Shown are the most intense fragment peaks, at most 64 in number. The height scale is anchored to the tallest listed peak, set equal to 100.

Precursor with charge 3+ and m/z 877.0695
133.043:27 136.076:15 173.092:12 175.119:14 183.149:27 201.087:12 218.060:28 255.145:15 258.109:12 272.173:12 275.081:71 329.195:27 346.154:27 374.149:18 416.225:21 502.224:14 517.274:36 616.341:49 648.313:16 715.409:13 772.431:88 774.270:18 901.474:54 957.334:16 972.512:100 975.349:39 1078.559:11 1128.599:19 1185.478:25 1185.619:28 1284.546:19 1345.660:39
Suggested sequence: (-17.03)-QDSC(+57.02)KGDSGGPLVC(+57.02)GGVAEGVVTSGPR, probability 0.99
PTMs: cyclisation to pyroglutamate on the N-terminus, carbamidomethylation on C4 and carbamidomethylation on C14
Molecular formula: C106H173N33O41S2
Monoisotopic mass: 2628.1908 Da
Precursor error: -1.6 ppm
Protein: Complement factor D (A0A3Q2LBP6)
Protein positions: 362-388
Residues the ladder does not order: Q1-D7, S8-G10, P11-L12, G16-V17
Interpreted peaks: 133.04 = imm. C(cam), 173.09 = internal AE-CO, 175.12 = y1, 201.09 = internal AE, 218.06 = internal C(+57.02)G, 255.15 = y2-NH3, 258.11 = internal AEG, 272.17 = y2, 275.08 = internal C(+57.02)GG, 329.20 = y3, 346.15 = internal C(+57.02)KG, 374.15 = internal VC(+57.02)GG, 416.23 = y4, 517.27 = y5, 616.34 = y6, 715.41 = y7, 772.43 = y8, 774.27 = b7, 901.47 = y9, 957.33 = b10-H2O, 972.51 = y10, 975.35 = b10, 1128.60 = y12, 1185.48 = b12, 1185.62 = y13, 1284.55 = b13, 1345.66 = y14

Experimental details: The sample was sourced from Equus caballus. Protein cleavage by trypsin. Note that the instrument was Q Exactive.